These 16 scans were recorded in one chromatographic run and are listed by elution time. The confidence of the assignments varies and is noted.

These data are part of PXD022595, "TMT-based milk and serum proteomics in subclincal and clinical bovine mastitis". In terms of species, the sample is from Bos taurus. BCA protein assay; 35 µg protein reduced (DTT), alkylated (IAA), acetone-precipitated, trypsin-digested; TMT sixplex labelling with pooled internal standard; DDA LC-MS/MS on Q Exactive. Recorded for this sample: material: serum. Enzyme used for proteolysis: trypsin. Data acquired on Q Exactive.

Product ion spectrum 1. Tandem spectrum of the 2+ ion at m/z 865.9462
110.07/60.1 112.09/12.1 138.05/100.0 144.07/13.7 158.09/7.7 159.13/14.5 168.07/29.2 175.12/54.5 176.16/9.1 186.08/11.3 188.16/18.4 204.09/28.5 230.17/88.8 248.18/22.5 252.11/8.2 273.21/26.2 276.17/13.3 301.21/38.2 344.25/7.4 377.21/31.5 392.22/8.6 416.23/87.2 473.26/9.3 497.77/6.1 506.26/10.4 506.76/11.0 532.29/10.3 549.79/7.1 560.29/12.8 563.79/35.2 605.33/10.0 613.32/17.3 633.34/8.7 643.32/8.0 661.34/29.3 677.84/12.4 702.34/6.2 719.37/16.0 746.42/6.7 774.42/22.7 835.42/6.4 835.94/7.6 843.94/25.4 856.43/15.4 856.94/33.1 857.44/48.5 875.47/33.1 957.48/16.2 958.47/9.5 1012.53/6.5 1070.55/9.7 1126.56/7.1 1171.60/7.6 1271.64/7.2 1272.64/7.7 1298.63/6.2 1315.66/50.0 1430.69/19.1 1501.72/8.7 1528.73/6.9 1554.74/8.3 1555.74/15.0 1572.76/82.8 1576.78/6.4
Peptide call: [TMT6plex]-ADGSTITHNVETTR (75%)
What each peak is: y_1 = 175.12, y_2 = 276.17, y_3 = 377.21, y_4 = 506.26, y_5 = 605.33, y_6 = 719.37, y_7 = 856.43, y_8 = 957.48, y_9 = 1070.55, y_10 = 1171.60, y_12 = 1315.66, y_13 = 1430.69, b_1 = 301.21, b_2 = 416.23, b_3 = 473.26, b_4 = 560.29, b_5 = 661.34, b_6 = 774.42, b_7 = 875.47, b_8 = 1012.53, b_8++ = 506.76, b_9 = 1126.56, b_9++ = 563.79, b_10++ = 613.32, b_11++ = 677.84, y_1-NH3 = 158.09, y_6-NH3 = 702.34, y_12-NH3 = 1298.63, b_5-H2O = 643.32, b_8-H2O++ = 497.77, a_1 = 273.21, a_4 = 532.29, a_5 = 633.34, precursor-H2O++ = 856.94, precursor-NH3++ = 857.44, int. HN = 252.11, imm H = 110.07, imm R-NH3 = 112.09, tag ion = 230.17

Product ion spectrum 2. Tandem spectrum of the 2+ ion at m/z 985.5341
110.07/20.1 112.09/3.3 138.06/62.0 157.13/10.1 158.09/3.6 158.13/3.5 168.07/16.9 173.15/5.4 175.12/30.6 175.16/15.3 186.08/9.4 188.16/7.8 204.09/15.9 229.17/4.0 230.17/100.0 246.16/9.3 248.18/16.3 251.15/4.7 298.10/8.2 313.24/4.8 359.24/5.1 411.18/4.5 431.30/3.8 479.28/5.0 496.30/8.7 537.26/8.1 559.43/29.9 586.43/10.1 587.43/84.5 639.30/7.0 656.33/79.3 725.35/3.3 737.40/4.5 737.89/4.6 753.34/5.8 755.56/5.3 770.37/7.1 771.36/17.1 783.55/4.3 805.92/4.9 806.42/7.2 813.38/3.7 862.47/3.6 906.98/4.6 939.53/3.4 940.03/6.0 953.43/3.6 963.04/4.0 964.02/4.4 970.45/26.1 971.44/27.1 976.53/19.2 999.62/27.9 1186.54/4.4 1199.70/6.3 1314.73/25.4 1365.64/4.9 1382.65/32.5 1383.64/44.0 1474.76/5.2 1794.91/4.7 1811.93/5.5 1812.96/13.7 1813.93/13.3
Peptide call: [TMT6plex]-K[TMT6plex]PVTDAENC[Carbamidomethyl]HLAR picked at isotope +1 (55%); alternatively [TMT6plex]-K[TMT6plex]PVTDAEN[Deamidated]C[Carbamidomethyl]HLAR (35%)
What each peak is, assuming the first: y_1 = 175.12, y_2 = 246.16, y_3 = 359.24, y_4 = 496.30, y_5 = 656.33, y_6 = 770.37, y_8 = 970.45, y_10 = 1186.54, y_12 = 1382.65, b_1 = 587.43, b_3 = 783.55, b_5 = 999.62, b_7 = 1199.70, b_9++ = 737.40, b_10++ = 805.92, b_11++ = 862.47, y_1-NH3 = 158.09, y_4-NH3 = 479.28, y_5-NH3 = 639.30, y_6-NH3 = 753.34, y_8-NH3 = 953.43, y_12-NH3 = 1365.64, a_1 = 559.43, a_3 = 755.56, precursor-NH3++ = 976.53, int. HL = 251.15, int. C[Carbamidomethyl]H = 298.10, int. C[Carbamidomethyl]HL = 411.18, imm H = 110.07, imm R-NH3 = 112.09, tag ion = 230.17, b_10++ isotope = 806.42

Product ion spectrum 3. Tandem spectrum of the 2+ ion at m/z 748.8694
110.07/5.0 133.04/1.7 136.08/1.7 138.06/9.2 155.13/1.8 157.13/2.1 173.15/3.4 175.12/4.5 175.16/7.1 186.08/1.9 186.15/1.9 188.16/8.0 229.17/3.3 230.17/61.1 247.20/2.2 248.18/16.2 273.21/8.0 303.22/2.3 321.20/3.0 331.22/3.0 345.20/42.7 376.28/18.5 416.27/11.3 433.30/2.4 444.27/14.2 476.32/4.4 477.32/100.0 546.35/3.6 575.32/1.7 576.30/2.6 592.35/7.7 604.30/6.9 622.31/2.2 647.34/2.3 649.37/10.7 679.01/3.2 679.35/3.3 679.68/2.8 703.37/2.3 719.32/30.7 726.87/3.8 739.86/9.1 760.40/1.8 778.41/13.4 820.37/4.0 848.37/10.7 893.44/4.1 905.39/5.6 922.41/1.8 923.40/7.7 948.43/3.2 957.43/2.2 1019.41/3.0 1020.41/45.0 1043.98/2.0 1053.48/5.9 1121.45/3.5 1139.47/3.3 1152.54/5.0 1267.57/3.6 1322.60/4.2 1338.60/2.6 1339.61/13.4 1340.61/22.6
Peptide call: [TMT6plex]-DVC[Carbamidomethyl]DEGN[Deamidated]TK[TMT6plex] (99%)
Theoretical neutral mass: 1495.7230 Da
Bond coverage: 8 of 8
What each peak is: y_1 = 376.28, y_2 = 477.32, y_3 = 592.35, y_4 = 649.37, y_5 = 778.41, y_6 = 893.44, y_7 = 1053.48, y_8 = 1152.54, b_1 = 345.20, b_2 = 444.27, b_3 = 604.30, b_4 = 719.32, b_5 = 848.37, b_6 = 905.39, b_7 = 1020.41, b_8 = 1121.45, y_3-NH3 = 575.32, y_5-H2O = 760.40, a_2 = 416.27, a_3 = 576.30, a_5 = 820.37, precursor-H2O++ = 739.86, imm C(cam) = 133.04, tag ion = 230.17

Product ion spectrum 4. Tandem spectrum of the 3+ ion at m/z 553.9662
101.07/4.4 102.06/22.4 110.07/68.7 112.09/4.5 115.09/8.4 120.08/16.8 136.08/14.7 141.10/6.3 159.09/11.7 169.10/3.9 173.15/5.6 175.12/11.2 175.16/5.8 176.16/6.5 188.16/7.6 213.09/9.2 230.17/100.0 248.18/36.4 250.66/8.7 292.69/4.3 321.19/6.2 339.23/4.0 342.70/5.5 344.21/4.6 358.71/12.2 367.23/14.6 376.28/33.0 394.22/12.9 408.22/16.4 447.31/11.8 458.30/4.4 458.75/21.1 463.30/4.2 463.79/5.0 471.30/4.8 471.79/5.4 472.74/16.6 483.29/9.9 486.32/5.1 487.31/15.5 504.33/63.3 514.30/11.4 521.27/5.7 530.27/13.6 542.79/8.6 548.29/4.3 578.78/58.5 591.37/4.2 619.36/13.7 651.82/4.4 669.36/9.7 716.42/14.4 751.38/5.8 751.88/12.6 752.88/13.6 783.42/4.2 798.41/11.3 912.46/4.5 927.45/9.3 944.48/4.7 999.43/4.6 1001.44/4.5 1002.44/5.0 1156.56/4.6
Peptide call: [TMT6plex]-NRWEEPN[Deamidated]QK[TMT6plex] (99%)
Theoretical neutral mass: 1658.8782 Da
Bond coverage: 7 of 8
What each peak is: y_1 = 376.28, y_2 = 504.33, y_3 = 619.36, y_4 = 716.42, y_4++ = 358.71, b_1 = 344.21, b_2++ = 250.66, b_4++ = 408.22, b_5 = 944.48, b_5++ = 472.74, b_6++ = 521.27, b_7 = 1156.56, b_7++ = 578.78, y_2-NH3 = 487.31, b_2-NH3 = 483.29, b_3-NH3 = 669.36, b_4-NH3 = 798.41, b_5-NH3 = 927.45, precursor-NH3+++ = 548.29, imm Q = 101.07, imm E = 102.06, imm R-NH3 = 112.09, imm W = 159.09, tag ion = 230.17

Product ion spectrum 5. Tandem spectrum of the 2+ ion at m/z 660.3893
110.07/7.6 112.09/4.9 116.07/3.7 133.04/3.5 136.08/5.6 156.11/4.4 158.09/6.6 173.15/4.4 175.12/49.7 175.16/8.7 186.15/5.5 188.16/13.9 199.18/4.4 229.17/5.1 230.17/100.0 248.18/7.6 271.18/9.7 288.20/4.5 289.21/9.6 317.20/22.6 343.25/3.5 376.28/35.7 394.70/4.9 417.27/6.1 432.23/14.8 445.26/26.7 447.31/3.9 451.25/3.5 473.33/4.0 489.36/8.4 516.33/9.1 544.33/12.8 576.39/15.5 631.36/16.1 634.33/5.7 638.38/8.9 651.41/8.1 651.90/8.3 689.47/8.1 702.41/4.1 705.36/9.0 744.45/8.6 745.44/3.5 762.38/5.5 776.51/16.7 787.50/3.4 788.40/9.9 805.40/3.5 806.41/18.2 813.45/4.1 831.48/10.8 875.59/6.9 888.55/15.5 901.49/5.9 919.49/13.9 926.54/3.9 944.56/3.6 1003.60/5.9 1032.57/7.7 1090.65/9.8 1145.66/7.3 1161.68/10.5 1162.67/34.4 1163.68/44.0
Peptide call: [TMT6plex]-SDTTATLLIR (75%)
What each peak is: y_1 = 175.12, y_2 = 288.20, y_7 = 787.50, y_8 = 888.55, b_1 = 317.20, b_2 = 432.23, b_4 = 634.33, b_5 = 705.36, b_6 = 806.41, b_7 = 919.49, b_8 = 1032.57, b_9 = 1145.66, y_1-NH3 = 158.09, y_2-NH3 = 271.18, b_6-H2O = 788.40, b_7-H2O = 901.49, a_1 = 289.21, imm R-NH3 = 112.09, tag ion = 230.17

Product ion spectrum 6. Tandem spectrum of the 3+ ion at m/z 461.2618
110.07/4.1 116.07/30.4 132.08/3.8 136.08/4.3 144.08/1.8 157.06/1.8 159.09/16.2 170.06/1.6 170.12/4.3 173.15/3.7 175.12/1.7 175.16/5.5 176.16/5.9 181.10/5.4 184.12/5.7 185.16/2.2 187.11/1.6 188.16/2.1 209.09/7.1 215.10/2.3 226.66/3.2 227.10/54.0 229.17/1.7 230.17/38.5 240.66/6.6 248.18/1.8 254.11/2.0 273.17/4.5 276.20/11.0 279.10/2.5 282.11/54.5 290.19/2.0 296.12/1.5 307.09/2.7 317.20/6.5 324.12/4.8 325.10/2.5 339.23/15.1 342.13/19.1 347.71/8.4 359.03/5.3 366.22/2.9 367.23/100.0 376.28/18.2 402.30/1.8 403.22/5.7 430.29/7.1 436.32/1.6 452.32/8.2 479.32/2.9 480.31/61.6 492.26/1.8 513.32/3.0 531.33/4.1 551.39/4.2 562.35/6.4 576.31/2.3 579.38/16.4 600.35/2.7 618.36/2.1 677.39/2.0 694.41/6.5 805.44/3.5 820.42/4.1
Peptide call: [TMT6plex]-SLTSSDWK[TMT6plex] (90%)
Theoretical neutral mass: 1380.7655 Da
Bond coverage: 6 of 7
Cleavage: one end was not made by the enzyme
What each peak is: y_1 = 376.28, y_2 = 562.35, b_1 = 317.20, b_2 = 430.29, b_3 = 531.33, b_4 = 618.36, b_6 = 820.42, y_2-NH3++ = 273.17, b_3-H2O = 513.32, b_4-H2O = 600.35, imm W = 159.09, tag ion = 230.17

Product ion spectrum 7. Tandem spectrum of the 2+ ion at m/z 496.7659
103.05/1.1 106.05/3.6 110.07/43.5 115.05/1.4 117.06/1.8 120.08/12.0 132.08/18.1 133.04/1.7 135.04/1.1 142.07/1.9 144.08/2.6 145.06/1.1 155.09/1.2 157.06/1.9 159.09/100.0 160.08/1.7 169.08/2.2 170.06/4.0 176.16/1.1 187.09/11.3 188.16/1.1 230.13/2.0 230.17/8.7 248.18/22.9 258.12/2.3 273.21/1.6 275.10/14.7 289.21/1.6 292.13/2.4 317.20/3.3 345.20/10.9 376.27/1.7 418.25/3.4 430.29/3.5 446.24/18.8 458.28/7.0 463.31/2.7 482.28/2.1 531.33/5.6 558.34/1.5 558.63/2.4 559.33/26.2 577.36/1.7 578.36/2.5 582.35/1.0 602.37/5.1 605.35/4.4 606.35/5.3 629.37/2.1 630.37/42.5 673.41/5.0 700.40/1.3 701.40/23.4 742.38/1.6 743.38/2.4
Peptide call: [TMT6plex]-SELAAWS (95%)
Theoretical neutral mass: 991.5178 Da
Bond coverage: 6 of 6
Cleavage: one end was not made by the enzyme
What each peak is: y_1 = 106.05, y_2 = 292.13, b_1 = 317.20, b_2 = 446.24, b_3 = 559.33, b_4 = 630.37, b_5 = 701.40, a_1 = 289.21, a_2 = 418.25, a_3 = 531.33, a_4 = 602.37, a_5 = 673.41, int. AW-CO = 230.13, int. AW = 258.12, imm W = 159.09, tag ion = 230.17

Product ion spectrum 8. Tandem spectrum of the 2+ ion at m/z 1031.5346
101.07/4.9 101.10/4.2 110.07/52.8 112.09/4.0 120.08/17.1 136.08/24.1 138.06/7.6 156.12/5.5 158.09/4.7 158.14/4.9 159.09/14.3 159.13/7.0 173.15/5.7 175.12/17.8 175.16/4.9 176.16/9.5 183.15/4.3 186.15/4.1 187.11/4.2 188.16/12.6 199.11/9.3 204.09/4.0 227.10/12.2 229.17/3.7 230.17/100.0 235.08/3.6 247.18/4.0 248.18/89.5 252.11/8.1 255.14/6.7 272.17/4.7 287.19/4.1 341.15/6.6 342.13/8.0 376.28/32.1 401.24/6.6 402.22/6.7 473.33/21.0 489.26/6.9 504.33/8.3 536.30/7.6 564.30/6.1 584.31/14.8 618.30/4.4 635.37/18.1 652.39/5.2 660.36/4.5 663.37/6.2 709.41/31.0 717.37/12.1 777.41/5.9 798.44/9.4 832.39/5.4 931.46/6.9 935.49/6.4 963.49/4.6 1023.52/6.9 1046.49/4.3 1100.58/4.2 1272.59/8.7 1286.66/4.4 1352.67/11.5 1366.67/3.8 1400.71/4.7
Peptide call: [TMT6plex]-GN[Deamidated]WVSWFQQIPGSAPR picked at isotope +2 (70%)
What each peak is: y_1 = 175.12, y_2 = 272.17, y_6 = 584.31, y_10 = 1100.58, y_11 = 1286.66, b_1 = 287.19, b_2 = 402.22, y_1-NH3 = 158.09, y_2-NH3 = 255.14, imm Q = 101.07, imm R-NH3 = 112.09, imm F = 120.08, imm W = 159.09, tag ion = 230.17

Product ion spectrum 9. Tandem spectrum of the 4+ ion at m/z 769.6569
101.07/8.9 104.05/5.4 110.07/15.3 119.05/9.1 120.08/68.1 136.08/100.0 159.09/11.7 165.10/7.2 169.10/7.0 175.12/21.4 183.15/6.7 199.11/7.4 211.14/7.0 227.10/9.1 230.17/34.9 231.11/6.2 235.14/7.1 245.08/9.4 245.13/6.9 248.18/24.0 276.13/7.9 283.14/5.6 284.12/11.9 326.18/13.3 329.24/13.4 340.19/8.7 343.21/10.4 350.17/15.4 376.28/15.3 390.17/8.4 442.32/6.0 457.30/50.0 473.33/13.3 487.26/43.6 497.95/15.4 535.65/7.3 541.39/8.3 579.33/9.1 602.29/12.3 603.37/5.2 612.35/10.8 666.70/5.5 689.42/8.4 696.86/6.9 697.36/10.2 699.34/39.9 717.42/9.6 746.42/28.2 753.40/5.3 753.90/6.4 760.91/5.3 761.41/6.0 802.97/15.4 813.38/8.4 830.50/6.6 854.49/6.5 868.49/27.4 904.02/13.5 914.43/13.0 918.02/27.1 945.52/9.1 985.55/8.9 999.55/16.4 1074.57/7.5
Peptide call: [TMT6plex]-FFK[TMT6plex]PAM[Oxidation]PFDLMVYVTNPDGSPAR picked at isotope +1 (45%); alternatively [TMT6plex]-FFK[TMT6plex]PAMPFDLM[Oxidation]VYVTNPDGSPAR picked at isotope +1 (40%)
What each peak is, assuming the first: y_1 = 175.12, y_3 = 343.21, y_5 = 487.26, y_6 = 602.29, y_7 = 699.34, y_7++ = 350.17, y_9 = 914.43, y_3-NH3 = 326.18, precursor-CH4SO++++ = 753.40, imm M = 104.05, imm F = 120.08, imm Y = 136.08, tag ion = 230.17

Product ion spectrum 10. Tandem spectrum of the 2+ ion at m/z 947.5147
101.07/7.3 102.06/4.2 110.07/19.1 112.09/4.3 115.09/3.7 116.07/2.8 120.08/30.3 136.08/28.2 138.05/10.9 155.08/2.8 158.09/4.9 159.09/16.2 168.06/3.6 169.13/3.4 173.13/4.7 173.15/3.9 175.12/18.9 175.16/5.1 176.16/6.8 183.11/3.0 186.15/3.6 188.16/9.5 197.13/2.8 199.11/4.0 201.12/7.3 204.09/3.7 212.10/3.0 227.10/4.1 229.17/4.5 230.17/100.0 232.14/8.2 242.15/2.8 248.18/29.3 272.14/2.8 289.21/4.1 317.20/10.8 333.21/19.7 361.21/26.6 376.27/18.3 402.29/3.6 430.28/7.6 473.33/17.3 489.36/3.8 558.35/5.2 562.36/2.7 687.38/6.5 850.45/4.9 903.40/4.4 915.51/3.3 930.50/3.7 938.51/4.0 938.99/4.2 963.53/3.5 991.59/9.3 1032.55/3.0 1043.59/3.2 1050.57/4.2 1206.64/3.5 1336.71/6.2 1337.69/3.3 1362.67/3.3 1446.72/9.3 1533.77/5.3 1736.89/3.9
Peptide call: [TMT6plex]-SLQEYLSILANAEGR picked at isotope +1 (99%)
Theoretical neutral mass: 1892.0206 Da
Bond coverage: 9 of 14
What each peak is: y_1 = 175.12, y_2 = 232.14, y_9 = 930.50, y_10 = 1043.59, y_11 = 1206.64, b_1 = 317.20, b_2 = 430.28, b_3 = 558.35, b_4 = 687.38, b_5 = 850.45, b_6 = 963.53, b_7 = 1050.57, y_1-NH3 = 158.09, y_13-NH3 = 1446.72, b_7-H2O = 1032.55, a_1 = 289.21, a_2 = 402.29, precursor-NH3++ = 938.51, imm Q = 101.07, imm E = 102.06, imm R-NH3 = 112.09, imm Y = 136.08, tag ion = 230.17

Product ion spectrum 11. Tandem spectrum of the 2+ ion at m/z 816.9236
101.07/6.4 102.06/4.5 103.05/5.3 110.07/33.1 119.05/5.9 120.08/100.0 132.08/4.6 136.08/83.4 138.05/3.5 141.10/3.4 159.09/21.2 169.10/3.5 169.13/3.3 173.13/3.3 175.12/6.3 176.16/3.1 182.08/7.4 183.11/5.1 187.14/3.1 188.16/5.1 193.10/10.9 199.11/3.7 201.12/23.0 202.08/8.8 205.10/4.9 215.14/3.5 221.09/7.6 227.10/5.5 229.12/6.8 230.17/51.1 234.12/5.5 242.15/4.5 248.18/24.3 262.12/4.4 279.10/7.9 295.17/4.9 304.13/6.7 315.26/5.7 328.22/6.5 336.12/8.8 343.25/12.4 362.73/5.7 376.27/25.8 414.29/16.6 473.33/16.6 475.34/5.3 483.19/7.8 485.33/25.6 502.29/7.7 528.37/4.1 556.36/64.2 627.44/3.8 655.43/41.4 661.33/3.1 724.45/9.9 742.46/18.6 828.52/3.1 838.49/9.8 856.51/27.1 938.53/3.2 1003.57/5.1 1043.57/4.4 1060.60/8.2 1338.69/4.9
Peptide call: [TMT6plex]-LAAAVSNFGYDLY (99%)
Theoretical neutral mass: 1631.8398 Da
Bond coverage: 11 of 12
Cleavage: one end was not made by the enzyme
What each peak is: y_1 = 182.08, y_2 = 295.17, b_1 = 343.25, b_2 = 414.29, b_3 = 485.33, b_4 = 556.36, b_5 = 655.43, b_6 = 742.46, b_7 = 856.51, b_8 = 1003.57, b_9 = 1060.60, b_11 = 1338.69, b_6-H2O = 724.45, b_7-H2O = 838.49, b_9-NH3 = 1043.57, a_1 = 315.26, a_4 = 528.37, a_7 = 828.52, int. GY-CO = 193.10, int. DL-CO = 201.12, int. SN = 202.08, int. FG = 205.10, int. GY = 221.09, int. DL = 229.12, int. NF-CO = 234.12, int. AAV = 242.15, int. NF = 262.12, int. YD = 279.10, int. GYD = 336.12, int. FGYD = 483.19, imm F = 120.08, imm Y = 136.08, tag ion = 230.17

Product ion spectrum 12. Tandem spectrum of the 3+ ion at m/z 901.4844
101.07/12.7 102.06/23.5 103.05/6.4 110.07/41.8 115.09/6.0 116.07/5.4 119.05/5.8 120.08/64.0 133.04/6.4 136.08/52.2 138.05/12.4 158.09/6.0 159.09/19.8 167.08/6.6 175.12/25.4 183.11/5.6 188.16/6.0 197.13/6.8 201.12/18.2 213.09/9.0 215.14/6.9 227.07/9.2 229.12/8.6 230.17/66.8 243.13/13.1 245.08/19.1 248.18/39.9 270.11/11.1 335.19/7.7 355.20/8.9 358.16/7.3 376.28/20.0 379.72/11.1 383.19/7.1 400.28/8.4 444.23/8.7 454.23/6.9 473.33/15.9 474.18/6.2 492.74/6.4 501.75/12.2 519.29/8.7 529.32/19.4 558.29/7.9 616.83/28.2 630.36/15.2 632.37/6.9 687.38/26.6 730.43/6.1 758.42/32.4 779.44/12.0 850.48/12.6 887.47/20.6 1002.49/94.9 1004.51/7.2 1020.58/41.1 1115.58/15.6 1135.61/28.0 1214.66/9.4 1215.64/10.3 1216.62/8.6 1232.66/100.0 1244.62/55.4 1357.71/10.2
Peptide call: [TMT6plex]-GIETGAEDLEILPN[Deamidated]GLAFISSGLR (90%)
Theoretical neutral mass: 2701.4377 Da
Bond coverage: 18 of 23
What each peak is: y_1 = 175.12, y_5 = 519.29, y_6 = 632.37, y_7 = 779.44, y_8 = 850.48, y_10 = 1020.58, y_11 = 1135.61, y_12 = 1232.66, y_12++ = 616.83, b_2 = 400.28, b_3 = 529.32, b_4 = 630.36, b_5 = 687.38, b_6 = 758.42, b_7 = 887.47, b_8 = 1002.49, b_9 = 1115.58, b_10 = 1244.62, b_11 = 1357.71, y_1-NH3 = 158.09, y_12-H2O = 1214.66, y_12-NH3 = 1215.64, a_6 = 730.43, a_10 = 1216.62, int. IS-H2O = 183.11, int. IS = 201.12, int. PN[Deamidated] = 213.09, int. IE-CO = 215.14, int. ED-H2O = 227.07, int. DL = 229.12, int. IE = 243.13, int. ED = 245.08, int. PN[Deamidated]G = 270.11, int. EDL = 358.16, int. LPN[Deamidated]G = 383.19, int. PN[Deamidated]GLA = 454.23, imm E = 102.06, imm F = 120.08, tag ion = 230.17

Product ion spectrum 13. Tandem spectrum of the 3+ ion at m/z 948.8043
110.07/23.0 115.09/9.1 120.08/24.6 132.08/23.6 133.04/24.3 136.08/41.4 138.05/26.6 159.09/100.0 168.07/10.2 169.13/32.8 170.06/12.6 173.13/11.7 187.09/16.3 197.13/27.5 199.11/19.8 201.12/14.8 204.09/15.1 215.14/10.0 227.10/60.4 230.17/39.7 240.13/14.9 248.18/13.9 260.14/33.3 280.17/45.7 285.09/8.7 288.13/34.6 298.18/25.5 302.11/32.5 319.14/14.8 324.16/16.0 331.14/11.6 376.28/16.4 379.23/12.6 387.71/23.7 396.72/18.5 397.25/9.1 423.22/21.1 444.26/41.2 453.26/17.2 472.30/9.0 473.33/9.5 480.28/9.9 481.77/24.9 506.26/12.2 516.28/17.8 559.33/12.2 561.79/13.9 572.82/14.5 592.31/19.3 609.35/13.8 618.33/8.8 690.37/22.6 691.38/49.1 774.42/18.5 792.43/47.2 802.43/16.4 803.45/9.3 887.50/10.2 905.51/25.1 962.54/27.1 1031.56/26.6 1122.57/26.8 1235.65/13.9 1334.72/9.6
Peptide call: [TMT6plex]-SSSTVTLGC[Carbamidomethyl]LVSSYMPEPVTVTWN (90%)
Theoretical neutral mass: 2843.3924 Da
Bond coverage: 9 of 23
Cleavage: one end was not made by the enzyme
What each peak is: y_2 = 319.14, b_4 = 592.31, b_5 = 691.38, b_6 = 792.43, b_7 = 905.51, b_8 = 962.54, b_9 = 1122.57, b_10 = 1235.65, b_11 = 1334.72, y_2-NH3 = 302.11, b_6-H2O = 774.42, b_7-H2O = 887.50, int. PVT-H2O = 280.17, int. PVT = 298.18, int. PEP = 324.16, int. LGC[Carbamidomethyl] = 331.14, int. PEPV = 423.22, imm C(cam) = 133.04, imm Y = 136.08, imm W = 159.09, tag ion = 230.17

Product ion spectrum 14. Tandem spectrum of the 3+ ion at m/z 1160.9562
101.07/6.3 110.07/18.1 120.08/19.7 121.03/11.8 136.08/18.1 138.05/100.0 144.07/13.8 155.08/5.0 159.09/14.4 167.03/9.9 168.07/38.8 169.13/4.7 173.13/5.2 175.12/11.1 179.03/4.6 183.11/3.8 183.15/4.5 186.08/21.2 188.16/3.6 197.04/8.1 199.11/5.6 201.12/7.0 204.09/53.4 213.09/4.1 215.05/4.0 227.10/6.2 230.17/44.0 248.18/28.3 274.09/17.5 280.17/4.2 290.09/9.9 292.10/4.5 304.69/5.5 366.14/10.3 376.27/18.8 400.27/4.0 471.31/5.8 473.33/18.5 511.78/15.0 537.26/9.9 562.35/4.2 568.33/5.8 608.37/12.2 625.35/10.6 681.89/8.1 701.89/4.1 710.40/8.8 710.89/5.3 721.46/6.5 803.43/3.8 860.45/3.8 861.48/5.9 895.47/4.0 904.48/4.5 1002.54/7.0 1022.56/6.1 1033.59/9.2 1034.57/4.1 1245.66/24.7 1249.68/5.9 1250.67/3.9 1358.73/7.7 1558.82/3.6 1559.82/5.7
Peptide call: [TMT6plex]-GLAHLWDLNLGWN[Deamidated]SLTVLPDTAFQGLAGLR picked at isotope +2 (70%); alternatively [TMT6plex]-GLAHLWDLNLGWNSLTVLPDTAFQGLAGLR picked at isotope +3 (20%)
What each peak is, assuming the first: y_1 = 175.12, y_8 = 861.48, y_10 = 1033.59, y_12 = 1245.66, y_13 = 1358.73, b_2 = 400.27, b_3 = 471.31, b_4 = 608.37, b_4++ = 304.69, b_5 = 721.46, b_7 = 1022.56, b_7++ = 511.78, b_8++ = 568.33, b_9 = 1249.68, b_9++ = 625.35, b_10++ = 681.89, b_11++ = 710.40, b_12++ = 803.43, b_14++ = 904.48, b_11-NH3++ = 701.89, b_14-H2O++ = 895.47, b_16-H2O++ = 1002.54, b_27-H2O++ = 1558.82, imm Q = 101.07, imm H = 110.07, imm F = 120.08, imm W = 159.09, tag ion = 230.17

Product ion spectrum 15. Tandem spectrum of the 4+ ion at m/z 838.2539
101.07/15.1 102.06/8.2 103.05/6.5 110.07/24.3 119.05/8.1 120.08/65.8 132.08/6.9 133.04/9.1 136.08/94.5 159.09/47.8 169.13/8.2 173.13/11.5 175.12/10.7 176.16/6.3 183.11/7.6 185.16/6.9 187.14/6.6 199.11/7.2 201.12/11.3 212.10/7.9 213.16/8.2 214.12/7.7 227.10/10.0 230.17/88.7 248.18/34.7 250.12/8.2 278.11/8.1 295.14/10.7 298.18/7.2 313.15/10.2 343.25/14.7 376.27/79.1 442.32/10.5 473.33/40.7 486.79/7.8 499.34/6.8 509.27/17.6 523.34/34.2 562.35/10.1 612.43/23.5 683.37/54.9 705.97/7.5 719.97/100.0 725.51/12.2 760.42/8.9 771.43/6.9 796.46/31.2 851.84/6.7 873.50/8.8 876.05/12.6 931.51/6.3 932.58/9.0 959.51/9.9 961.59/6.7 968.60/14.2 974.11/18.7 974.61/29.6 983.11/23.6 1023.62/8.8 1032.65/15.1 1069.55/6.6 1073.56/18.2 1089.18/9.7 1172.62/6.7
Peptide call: [TMT6plex]-IVGLIQDLK[TMT6plex]PNTITVLVNYLC[Carbamidomethyl]FK[TMT6plex] picked at isotope +1 (99%)
Theoretical neutral mass: 3347.9863 Da
Bond coverage: 18 of 22
What each peak is: y_1 = 376.27, y_2 = 523.34, y_3 = 683.37, y_4 = 796.46, y_5 = 959.51, y_6 = 1073.56, y_7 = 1172.62, b_1 = 343.25, b_2 = 442.32, b_3 = 499.34, b_4 = 612.43, b_5 = 725.51, b_7 = 968.60, b_9++ = 719.97, b_12++ = 876.05, b_13++ = 932.58, b_14++ = 983.11, b_15++ = 1032.65, b_16++ = 1089.18, b_14-H2O++ = 974.11, b_14-NH3++ = 974.61, b_15-H2O++ = 1023.62, int. TV-CO = 173.13, int. TV-H2O = 183.11, int. VL-CO = 185.16, int. TV = 201.12, int. PN = 212.10, int. VL = 213.16, int. VN = 214.12, int. NY-CO = 250.12, int. NY = 278.11, int. PNT-H2O = 295.14, int. PNT = 313.15, imm Q = 101.07, imm F = 120.08, imm C(cam) = 133.04, imm Y = 136.08, tag ion = 230.17

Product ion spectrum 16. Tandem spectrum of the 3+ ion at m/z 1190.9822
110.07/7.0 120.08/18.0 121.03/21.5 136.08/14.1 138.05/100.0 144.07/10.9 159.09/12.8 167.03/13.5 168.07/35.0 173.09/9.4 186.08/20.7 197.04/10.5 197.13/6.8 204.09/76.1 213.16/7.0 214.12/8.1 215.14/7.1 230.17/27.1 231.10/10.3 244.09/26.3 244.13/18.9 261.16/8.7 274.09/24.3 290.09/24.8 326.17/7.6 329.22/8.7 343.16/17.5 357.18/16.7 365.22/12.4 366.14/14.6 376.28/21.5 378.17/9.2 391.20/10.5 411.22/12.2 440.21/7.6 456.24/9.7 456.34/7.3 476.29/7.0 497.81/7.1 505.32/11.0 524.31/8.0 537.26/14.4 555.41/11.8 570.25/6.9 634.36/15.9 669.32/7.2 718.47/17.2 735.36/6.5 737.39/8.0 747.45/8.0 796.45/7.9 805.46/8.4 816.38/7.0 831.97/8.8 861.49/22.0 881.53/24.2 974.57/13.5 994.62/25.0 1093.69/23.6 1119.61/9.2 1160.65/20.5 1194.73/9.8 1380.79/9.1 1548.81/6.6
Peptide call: [TMT6plex]-LLVYYIVTGEQTAELVSDSVWLNIEEK[TMT6plex] picked at isotope +1 (95%)
Theoretical neutral mass: 3568.9322 Da
Bond coverage: 16 of 26
What each peak is: y_1 = 376.28, y_2 = 505.32, y_3 = 634.36, y_4 = 747.45, y_5 = 861.49, y_6 = 974.57, y_7 = 1160.65, y_11 = 1548.81, b_2 = 456.34, b_3 = 555.41, b_4 = 718.47, b_5 = 881.53, b_6 = 994.62, b_7 = 1093.69, b_8 = 1194.73, b_10 = 1380.79, y_4-H2O++ = 365.22, int. NIE = 357.18, imm Y = 136.08, imm W = 159.09, tag ion = 230.17